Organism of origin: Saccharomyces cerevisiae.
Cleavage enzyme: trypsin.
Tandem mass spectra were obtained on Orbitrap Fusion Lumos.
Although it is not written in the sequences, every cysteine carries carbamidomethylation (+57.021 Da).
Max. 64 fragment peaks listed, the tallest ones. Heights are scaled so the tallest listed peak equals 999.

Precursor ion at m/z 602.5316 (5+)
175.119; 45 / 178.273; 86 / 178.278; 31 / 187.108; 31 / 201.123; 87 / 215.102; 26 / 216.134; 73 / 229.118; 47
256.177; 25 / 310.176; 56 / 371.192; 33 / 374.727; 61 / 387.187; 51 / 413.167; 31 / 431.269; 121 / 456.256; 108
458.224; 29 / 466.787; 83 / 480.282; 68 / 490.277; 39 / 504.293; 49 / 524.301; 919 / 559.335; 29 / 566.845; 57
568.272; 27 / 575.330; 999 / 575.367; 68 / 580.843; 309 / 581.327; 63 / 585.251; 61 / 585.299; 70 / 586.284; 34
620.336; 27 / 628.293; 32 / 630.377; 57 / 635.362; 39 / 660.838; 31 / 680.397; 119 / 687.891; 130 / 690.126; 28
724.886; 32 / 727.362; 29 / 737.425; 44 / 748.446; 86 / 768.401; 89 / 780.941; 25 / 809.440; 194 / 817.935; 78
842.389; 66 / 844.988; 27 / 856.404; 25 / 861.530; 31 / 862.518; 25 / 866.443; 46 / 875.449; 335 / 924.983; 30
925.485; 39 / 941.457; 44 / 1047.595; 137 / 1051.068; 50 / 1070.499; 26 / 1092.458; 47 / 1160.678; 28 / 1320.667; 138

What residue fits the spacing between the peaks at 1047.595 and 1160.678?
For a gap of 113.083, the match is leucine or isoleucine (L/I), with residue mass 113.084.

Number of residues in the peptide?
Peptide length = 27 residues.

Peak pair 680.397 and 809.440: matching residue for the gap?
The gap is 129.043, which matches glutamate (E), residue mass 129.043.

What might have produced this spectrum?
  HREVILLADLVDVSKPGEEVEVTGIYK	99%

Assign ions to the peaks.
187.108 internal VS; 201.123 internal VT; 215.102 internal VD; 216.134 internal SK; 229.118 internal EV; 310.176 y2; 374.727 b6++; 387.187 internal EVTG; 413.167 internal PGEE; 431.269 b7++; 466.787 b8++; 480.282 y4; 524.301 b9++; 580.843 b10++; 581.327 y5; 630.377 b11++; 635.362 b5; 660.838 y12++; 680.397 y6; 687.891 b12++; 724.886 y13++; 737.425 b13++; 748.446 b6; 768.401 y14++; 780.941 b14++; 809.440 y7; 817.935 y15++; 844.988 b15++; 861.530 b7; 866.443 y16-H2O++; 875.449 y16++; 924.983 y17++; 925.485 y17++ M+1; 1047.595 b9; 1051.068 b19++; 1160.678 b10; 1320.667 y12

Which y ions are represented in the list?
y2, y4, y5, y6, y7, y12, y13, y14, y15, y16 and y17.

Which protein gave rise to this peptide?
DNA replication licensing factor MCM2 (MCM2, P29469), residues 405 to 431.

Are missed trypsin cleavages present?
1, namely after R2.

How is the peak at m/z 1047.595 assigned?
The identity of the m/z 1047.595 peak is b9: the first 9 residues (HREVILLAD), charge 1+.